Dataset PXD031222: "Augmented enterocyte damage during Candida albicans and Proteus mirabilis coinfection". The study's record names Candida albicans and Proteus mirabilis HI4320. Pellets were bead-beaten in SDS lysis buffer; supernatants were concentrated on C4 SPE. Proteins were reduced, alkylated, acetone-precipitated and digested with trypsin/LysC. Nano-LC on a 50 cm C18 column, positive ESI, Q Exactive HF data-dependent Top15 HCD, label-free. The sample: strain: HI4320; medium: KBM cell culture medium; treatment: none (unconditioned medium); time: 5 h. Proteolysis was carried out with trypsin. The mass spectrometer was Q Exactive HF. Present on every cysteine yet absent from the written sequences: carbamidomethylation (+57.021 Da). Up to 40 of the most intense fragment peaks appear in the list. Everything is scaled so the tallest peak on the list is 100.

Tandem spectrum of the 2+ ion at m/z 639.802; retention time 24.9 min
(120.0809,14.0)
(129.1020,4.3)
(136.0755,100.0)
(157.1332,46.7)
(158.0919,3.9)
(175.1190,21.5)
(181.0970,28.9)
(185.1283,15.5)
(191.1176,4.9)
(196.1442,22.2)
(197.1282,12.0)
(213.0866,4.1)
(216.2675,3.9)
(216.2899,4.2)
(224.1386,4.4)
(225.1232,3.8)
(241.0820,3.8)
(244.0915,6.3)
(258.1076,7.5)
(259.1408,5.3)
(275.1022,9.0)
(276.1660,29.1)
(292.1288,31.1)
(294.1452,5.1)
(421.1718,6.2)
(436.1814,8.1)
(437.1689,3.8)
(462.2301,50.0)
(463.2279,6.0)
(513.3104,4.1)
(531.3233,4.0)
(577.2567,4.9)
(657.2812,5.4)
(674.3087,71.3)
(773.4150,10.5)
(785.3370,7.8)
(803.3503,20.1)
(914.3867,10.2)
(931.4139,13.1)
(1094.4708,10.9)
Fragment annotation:
- 175.1190: y1 +R
- 276.1660: y2 +T
- 462.2301: y4 +GE
- 577.2567: y5 +D
- 674.3087: y6 +P
- 803.3503: y7 +E
- 931.4139: y8 +Q
- 1094.4708: y9 +Y
- 185.1283: b2 +AI
- 158.0919: y1-NH3
- 259.1408: y2-NH3
- 657.2812: y6-NH3
- 785.3370: y7-H2O
- 914.3867: y8-NH3
- 157.1332: a2
- 213.0866: int PD
- 258.1076: int QE
- 292.1288: int YQ
- 421.1718: int YQE
- 136.0755: Y immonium
Candidates:
1. AIYQEPDGETR, probability 99%
Monoisotopic mass: 1277.5888 Da; Explained intensity: 74%; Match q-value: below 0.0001; From protein: Transcription antitermination protein RfaH (rfaH, B4EWD5); Residues: 130-140; Protein's organism: Proteus mirabilis; Precursor neutral mass: 1277.589 Da